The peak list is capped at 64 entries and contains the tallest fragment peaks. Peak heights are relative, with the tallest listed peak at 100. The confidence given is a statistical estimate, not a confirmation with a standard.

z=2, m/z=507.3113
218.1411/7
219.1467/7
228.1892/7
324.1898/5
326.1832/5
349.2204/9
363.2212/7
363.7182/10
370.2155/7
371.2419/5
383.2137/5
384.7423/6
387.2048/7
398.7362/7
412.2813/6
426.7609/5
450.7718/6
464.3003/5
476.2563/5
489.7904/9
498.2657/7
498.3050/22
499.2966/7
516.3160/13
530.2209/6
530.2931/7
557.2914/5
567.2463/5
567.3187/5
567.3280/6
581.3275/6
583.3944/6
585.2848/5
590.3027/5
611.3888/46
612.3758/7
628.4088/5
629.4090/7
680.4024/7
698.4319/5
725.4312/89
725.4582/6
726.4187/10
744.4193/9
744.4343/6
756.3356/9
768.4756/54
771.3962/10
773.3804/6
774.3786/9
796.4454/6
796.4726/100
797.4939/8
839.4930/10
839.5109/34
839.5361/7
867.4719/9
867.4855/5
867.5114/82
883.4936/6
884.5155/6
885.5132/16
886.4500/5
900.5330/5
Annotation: 363.2212 = b6^2, 371.2419 = a3, 398.7362 = b7^2, 450.7718 = y8^2, 498.3050 = b4, 499.2966 = y5-NH3, 516.3160 = y5, 583.3944 = a5, 611.3888 = b5, 725.4312 = b6, 726.4187 = y7-H2O, 744.4193 = y7, 768.4756 = a7, 796.4726 = b7, 839.5109 = a8, 867.5114 = b8, 883.4936 = y8-NH3, 900.5330 = y8
Peptide: IREVLNAAK
Reliability: high, 99%
Elemental formula: C44H80N14O13
Monoisotopic mass: 1012.6029 Da
Precursor error: +5.0 ppm
Explained intensity: 62%
From protein: Uncharacterized protein (NEF87_004594, A0ABY6HXQ7)
Taxon: Candidatus Lokiarchaeum
Precursor neutral mass: 1012.608 Da
Stretches of unproven order: E3-V4

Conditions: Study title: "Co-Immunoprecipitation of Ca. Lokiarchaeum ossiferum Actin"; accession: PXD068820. The sample material stems from Candidatus Lokiarchaeum ossiferum. Sample details: material: formaldehyde-crosslinked cell lysate; treatment: anti-Lokiactin antibody pull-down; extract: immunoprecipitation, on-bead digest. Proteolysis was carried out with trypsin. The instrument used was timsTOF HT.